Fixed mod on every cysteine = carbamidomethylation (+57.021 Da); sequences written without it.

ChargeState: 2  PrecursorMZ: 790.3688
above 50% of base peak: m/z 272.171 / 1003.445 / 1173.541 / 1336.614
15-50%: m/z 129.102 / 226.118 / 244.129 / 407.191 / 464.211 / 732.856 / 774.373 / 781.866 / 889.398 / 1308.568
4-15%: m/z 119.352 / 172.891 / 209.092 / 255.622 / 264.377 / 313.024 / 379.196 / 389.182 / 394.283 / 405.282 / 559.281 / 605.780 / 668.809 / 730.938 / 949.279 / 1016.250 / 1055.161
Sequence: DKYGINDNGTTEPR (confidence 0.99)
Mods: none
Formula: C65H102N20O26
Calculated mass: 1578.7274 Da
Mass error: -2.8 ppm
Intensity explained: 76%
Peak annotations:
* 272.171 = y(2)
* 774.373 = y(7)
* 889.398 = y(8)
* 1003.445 = y(9)
* 1173.541 = y(11)
* 1336.614 = y(12)
* 668.809 = y(12)++
* 732.856 = y(13)++
* 244.129 = b(2)
* 407.191 = b(3)
* 464.211 = b(4)
* 1308.568 = b(12)
* 226.118 = b(2)-H2O
* 389.182 = b(3)-H2O
* 559.281 = b(5)-H2O
* 379.196 = a(3)

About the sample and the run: Biological source: Homo sapiens. The peptides result from digestion with trypsin. The technique used to fragment the peptides was HCD.